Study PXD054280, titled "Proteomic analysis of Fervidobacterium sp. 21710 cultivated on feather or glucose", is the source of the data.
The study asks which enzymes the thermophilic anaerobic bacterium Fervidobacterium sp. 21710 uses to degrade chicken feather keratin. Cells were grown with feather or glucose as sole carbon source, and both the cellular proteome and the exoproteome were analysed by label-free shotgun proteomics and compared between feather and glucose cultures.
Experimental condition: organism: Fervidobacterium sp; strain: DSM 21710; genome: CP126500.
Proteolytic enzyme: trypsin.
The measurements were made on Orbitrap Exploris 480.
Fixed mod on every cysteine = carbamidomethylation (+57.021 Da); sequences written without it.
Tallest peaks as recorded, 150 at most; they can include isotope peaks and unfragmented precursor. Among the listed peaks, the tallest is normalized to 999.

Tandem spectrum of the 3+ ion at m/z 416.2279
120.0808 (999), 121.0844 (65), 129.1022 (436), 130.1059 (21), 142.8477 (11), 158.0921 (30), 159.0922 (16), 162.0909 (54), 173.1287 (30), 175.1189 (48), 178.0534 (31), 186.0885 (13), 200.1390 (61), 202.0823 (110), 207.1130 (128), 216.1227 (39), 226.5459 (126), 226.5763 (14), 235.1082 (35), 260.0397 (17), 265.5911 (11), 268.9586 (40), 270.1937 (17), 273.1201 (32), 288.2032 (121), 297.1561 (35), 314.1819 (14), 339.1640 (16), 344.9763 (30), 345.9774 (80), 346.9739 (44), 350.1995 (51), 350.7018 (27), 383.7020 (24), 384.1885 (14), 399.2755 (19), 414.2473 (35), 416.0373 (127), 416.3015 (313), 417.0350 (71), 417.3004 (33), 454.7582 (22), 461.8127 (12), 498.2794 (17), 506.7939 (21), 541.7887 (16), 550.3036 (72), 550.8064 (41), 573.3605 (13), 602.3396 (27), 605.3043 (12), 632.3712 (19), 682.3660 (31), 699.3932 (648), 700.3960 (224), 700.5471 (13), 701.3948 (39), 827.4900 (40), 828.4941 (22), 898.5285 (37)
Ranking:
1. FSNAKPWQIR - firm
PTMs: none; Formula: C58H87N17O14; Theoretical neutral mass: 1245.6618 Da; Error: +0.0 ppm; Share of listed intensity explained: 64%; Bond coverage: 8 of 9; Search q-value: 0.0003
Matched peaks:
imm. F	120.0808
imm. F isotope	121.0844
y_1-NH3	158.0921
imm. W	159.0922
y_1	175.1189
int NA	186.0885
int AK	200.1390
int SN	202.0823
a_2	207.1130
b_2	235.1082
y_2-H2O	270.1937
int SNA	273.1201
y_2	288.2032
int NAK	314.1819
y_5^2	350.1995
y_5^2 isotope	350.7018
y_6^2	414.2473
y_8-NH3^2	498.2794
y_8^2	506.7939
y_9-NH3^2	541.7887
y_9^2	550.3036
y_9^2 isotope	550.8064
y_4	602.3396
y_5-NH3	682.3660
y_5	699.3932
y_5 isotope	700.3960
y_5 2nd isotope	701.3948
y_6	827.4900
y_6 isotope	828.4941
y_7	898.5285